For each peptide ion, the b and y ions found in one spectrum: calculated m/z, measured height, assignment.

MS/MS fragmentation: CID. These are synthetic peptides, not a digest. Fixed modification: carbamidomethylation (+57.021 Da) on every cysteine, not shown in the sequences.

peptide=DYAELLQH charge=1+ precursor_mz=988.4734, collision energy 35
873.446|350 (y7),
833.404|320 (b7),
710.383|140 (y6),
705.345|999 (b6),
639.346|100 (y5),
592.261|749 (b5),
510.303|220 (y4),
479.177|220 (b4),
397.219|140 (y3),
350.135|80 (b3),
284.135|30 (y2)

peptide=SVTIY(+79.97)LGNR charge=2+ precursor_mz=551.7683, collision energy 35
928.418|20 (b8),
916.429|310 (y7),
815.381|140 (y6),
814.375|60 (b7),
757.353|50 (b6),
702.297|280 (y5),
644.269|50 (b5),
459.267|999 (y4),
408.194|10 (y6^2+),
401.239|40 (b4),
346.183|70 (y3),
289.162|80 (y2),
288.155|70 (b3),
187.108|60 (b2)

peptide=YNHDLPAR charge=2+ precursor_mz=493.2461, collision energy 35
811.373|10 (b7),
708.379|270 (y6),
643.283|110 (b5),
571.320|270 (y5),
530.199|120 (b4),
456.293|220 (y4),
415.172|100 (b3),
411.714|120 (y7^2+),
354.693|999 (y6^2+),
343.209|140 (y3),
278.114|70 (b2),
246.156|20 (y2),
175.119|20 (y1)

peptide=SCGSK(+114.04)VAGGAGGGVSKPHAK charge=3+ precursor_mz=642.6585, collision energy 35
1346.612|10 (b15),
1259.580|20 (b14),
1160.511|10 (b13),
1122.601|20 (y13),
1103.490|20 (b12),
1046.468|30 (b11),
1008.559|10 (y11),
989.447|60 (b10),
937.521|140 (y10),
918.410|20 (b9),
890.431|140 (b19^2+),
880.500|80 (y9),
861.388|40 (b8),
854.913|70 (b18^2+),
839.953|999 (y18^2+),
823.478|90 (y8),
811.442|310 (y17^2+),
804.367|120 (b7),
786.383|80 (b17^2+),
767.926|290 (y16^2+),
766.457|50 (y7),
737.857|30 (b16^2+),
733.330|170 (b6),
673.810|20 (b15^2+),
667.389|320 (y6),
646.857|50 (y15^2+),
634.261|110 (b5),
630.294|30 (b14^2+),
597.323|619 (y14^2+),
580.357|110 (y5),
561.804|370 (y13^2+),
552.249|50 (b12^2+),
533.294|60 (y12^2+),
523.738|20 (b11^2+),
504.783|40 (y11^2+),
495.227|10 (b10^2+),
469.264|200 (y10^2+),
452.262|260 (y4),
440.754|40 (y9^2+),
412.243|60 (y8^2+),
392.123|30 (b4),
334.198|20 (y6^2+),
305.091|40 (b3),
248.070|140 (b2),
218.150|20 (y2)

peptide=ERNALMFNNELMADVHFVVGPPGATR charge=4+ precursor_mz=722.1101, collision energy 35
1219.552|10 (b10),
1151.559|10 (y21^2+),
1144.551|180 (b20^2+),
1137.616|40 (y11),
1116.040|120 (b19^2+),
1090.510|20 (b9),
1086.039|80 (y20^2+),
1066.506|260 (b18^2+),
1016.972|80 (b17^2+),
1012.505|120 (y19^2+),
1000.557|70 (y10),
976.467|120 (b8),
955.483|100 (y18^2+),
943.438|100 (b16^2+),
919.464|60 (y25^3+),
904.440|20 (b25^3+),
898.462|200 (y17^2+),
874.908|40 (b15^2+),
870.758|50 (b24^3+),
867.430|60 (y24^3+),
862.424|100 (b7),
853.489|40 (y9),
847.079|60 (b23^3+),
833.940|999 (y16^2+),
829.415|20 (y23^3+),
828.072|30 (b22^3+),
825.374|80 (b14^2+),
805.736|60 (y22^3+),
795.721|40 (b21^3+),
777.398|979 (y15^2+),
767.861|170 (b13^2+),
763.370|170 (b20^3+),
754.421|300 (y8),
744.363|60 (b19^3+),
732.342|60 (b12^2+),
715.356|180 (b6),
711.878|440 (y14^2+),
678.317|190 (b17^3+),
676.359|230 (y13^2+),
675.339|110 (y19^3+),
666.822|160 (b11^2+),
655.352|430 (y7),
637.324|50 (y18^3+),
629.294|80 (b16^3+),
618.846|270 (y12^2+),
610.280|470 (b10^2+),
599.310|140 (y17^3+),
598.331|330 (y6),
584.315|160 (b5),
569.312|60 (y11^2+),
556.296|50 (y16^3+),
545.759|40 (b9^2+),
518.601|50 (y15^3+),
501.278|150 (y5),
500.782|20 (y10^2+),
488.737|50 (b8^2+),
474.921|20 (y14^3+),
471.231|40 (b4),
451.242|20 (y13^3+),
431.716|20 (b7^2+),
427.248|10 (y9^2+),
404.225|20 (y4),
377.714|50 (y8^2+),
358.181|20 (b6^2+),
328.180|80 (y7^2+),
299.669|150 (y6^2+),
276.167|10 (y2),
251.143|20 (y5^2+)

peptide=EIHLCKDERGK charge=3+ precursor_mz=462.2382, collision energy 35
619.801|785 (b10^2+),
604.305|143 (y5),
571.790|999 (y9^2+),
503.261|928 (y8^2+),
489.278|214 (y4),
446.719|642 (y7^2+),
366.704|71 (y6^2+),
302.656|214 (y5^2+),
245.143|714 (y4^2+)

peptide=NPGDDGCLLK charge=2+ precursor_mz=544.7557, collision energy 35
942.399|50 (b9),
877.408|260 (y8),
829.315|20 (b8),
820.387|100 (y7),
705.360|100 (y6),
590.333|110 (y5),
533.312|20 (y4),
499.178|30 (b5),
487.734|999 (y9^2+),
439.208|20 (y8^2+),
384.151|40 (b4),
373.281|30 (y3),
269.124|10 (b3),
260.197|50 (y2),
212.103|50 (b2)

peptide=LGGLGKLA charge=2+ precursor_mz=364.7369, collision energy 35
639.419|280 (b7),
615.382|669 (y7),
558.361|999 (y6),
526.335|140 (b6),
501.340|110 (y5),
398.240|30 (b5),
388.255|949 (y4),
341.218|470 (b4),
331.234|40 (y3),
320.213|70 (b7^2+),
308.195|20 (y7^2+),
279.684|50 (y6^2+),
228.134|170 (b3),
203.139|90 (y2),
171.113|470 (b2)

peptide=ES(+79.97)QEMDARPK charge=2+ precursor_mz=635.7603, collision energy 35
586.331|999 (y5),
554.149|20 (b4),
487.740|20 (y8^2+),
471.304|30 (y4),
400.267|10 (y3),
244.166|10 (y2)